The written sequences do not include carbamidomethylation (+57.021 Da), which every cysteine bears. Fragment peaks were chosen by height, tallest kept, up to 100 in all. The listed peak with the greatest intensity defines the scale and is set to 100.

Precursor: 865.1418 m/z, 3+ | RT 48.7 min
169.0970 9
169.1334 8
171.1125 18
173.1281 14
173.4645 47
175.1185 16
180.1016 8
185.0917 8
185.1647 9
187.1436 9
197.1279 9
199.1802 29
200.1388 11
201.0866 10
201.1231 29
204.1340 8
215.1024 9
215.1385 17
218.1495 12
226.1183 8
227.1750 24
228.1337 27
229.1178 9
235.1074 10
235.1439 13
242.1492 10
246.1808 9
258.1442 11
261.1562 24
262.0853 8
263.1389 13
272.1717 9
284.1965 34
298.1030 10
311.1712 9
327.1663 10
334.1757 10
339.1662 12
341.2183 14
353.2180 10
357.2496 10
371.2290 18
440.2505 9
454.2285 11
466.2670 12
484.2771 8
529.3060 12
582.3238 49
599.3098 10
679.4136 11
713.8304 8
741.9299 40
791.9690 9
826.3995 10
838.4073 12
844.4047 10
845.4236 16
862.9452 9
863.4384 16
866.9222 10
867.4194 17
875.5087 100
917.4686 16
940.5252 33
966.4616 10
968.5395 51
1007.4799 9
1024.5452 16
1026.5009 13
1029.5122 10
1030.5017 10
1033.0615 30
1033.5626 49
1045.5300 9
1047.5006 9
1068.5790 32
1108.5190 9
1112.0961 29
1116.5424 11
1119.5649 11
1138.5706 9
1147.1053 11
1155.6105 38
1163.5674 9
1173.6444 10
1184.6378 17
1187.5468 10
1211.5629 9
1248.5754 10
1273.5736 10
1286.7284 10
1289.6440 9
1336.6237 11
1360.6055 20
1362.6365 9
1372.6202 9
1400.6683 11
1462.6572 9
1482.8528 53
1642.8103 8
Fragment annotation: y3 357.2496; y6 679.4136; y10 1173.6444; y11 1286.7284; y13 1482.8528; y13²⁺ 741.9299; y16²⁺ 875.5087; y18²⁺ 968.5395; y19²⁺ 1033.0615; y20²⁺ 1068.5790; y21²⁺ 1112.0961; y22²⁺ 1155.6105; b2 171.1125; b3 284.1965; b4 371.2290; b9 844.4047; y19-NH3²⁺ 1024.5452; y22-NH3²⁺ 1147.1053; b4-H2O 353.2180; b5-H2O 440.2505; b9-H2O 826.3995; y19²⁺+i 1033.5626
Peptide candidates:
- GLLSSAEGEPAVPVLSNHRPPQPLK - firm
Theoretical neutral mass: 2592.4024 Da
Matched intensity: 37%
Bonds covered: 12 of 24
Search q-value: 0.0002

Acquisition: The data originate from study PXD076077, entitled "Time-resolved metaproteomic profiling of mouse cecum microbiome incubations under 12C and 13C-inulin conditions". Protein cleavage by trypsin. Instrument used: Orbitrap Fusion. Fragmentation used: HCD.